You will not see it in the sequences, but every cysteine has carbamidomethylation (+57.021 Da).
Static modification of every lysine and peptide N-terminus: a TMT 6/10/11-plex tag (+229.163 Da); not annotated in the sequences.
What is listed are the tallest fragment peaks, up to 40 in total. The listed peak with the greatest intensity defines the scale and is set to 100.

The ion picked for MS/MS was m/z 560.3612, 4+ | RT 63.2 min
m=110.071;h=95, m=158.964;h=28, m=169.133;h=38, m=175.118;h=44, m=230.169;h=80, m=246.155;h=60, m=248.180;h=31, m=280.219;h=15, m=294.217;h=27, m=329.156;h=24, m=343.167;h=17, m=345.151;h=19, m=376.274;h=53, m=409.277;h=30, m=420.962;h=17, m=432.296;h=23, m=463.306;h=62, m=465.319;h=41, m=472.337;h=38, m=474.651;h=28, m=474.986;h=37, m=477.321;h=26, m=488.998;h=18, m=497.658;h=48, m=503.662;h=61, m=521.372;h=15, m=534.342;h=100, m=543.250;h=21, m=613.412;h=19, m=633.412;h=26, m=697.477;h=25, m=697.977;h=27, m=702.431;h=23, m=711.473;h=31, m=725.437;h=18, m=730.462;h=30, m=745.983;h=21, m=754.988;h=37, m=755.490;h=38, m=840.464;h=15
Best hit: KPKPSPVSPVASK - near certain, 99%
Calculated mass: 2237.4283 Da
Precursor error: -5.6 ppm
Intensity explained: 49%
Cleavages seen: 9 of 12
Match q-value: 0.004
Order not shown by the fragments: P2-K3, P4-S5, P6-V7
What each peak is:
m=110.071;h=95 [?], m=158.964;h=28 [?], m=169.133;h=38 [?], m=175.118;h=44 [?], m=230.169;h=80 [tag ion], m=246.155;h=60 [?], m=248.180;h=31 [?], m=280.219;h=15 [?], m=294.217;h=27 [b1^2], m=329.156;h=24 [?], m=343.167;h=17 [?], m=345.151;h=19 [?], m=376.274;h=53 [y1], m=409.277;h=30 [b5^3], m=420.962;h=17 [?], m=432.296;h=23 [?], m=463.306;h=62 [y2], m=465.319;h=41 [?], m=472.337;h=38 [?], m=474.651;h=28 [b7^3], m=474.986;h=37 [b7^3 isotope], m=477.321;h=26 [?], m=488.998;h=18 [?], m=497.658;h=48 [?], m=503.662;h=61 [b8^3], m=521.372;h=15 [b3^2], m=534.342;h=100 [y3], m=543.250;h=21 [?], m=613.412;h=19 [b5^2], m=633.412;h=26 [y4], m=697.477;h=25 [?], m=697.977;h=27 [?], m=702.431;h=23 [?], m=711.473;h=31 [b7^2], m=725.437;h=18 [?], m=730.462;h=30 [y5], m=745.983;h=21 [b8-H2O^2], m=754.988;h=37 [b8^2], m=755.490;h=38 [b8^2 isotope], m=840.464;h=15 [?]

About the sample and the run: The sample analysed here came from Mus musculus. Sample conditions: material: CD4+ T cell blasts; extract: streptavidin affinity purification; mixed: p110δ-AviTag vs control pull-down, unstimulated vs TCR-stimulated. Protein cleavage by trypsin. MS instrument: Q Exactive Plus | fragmentation: HCD.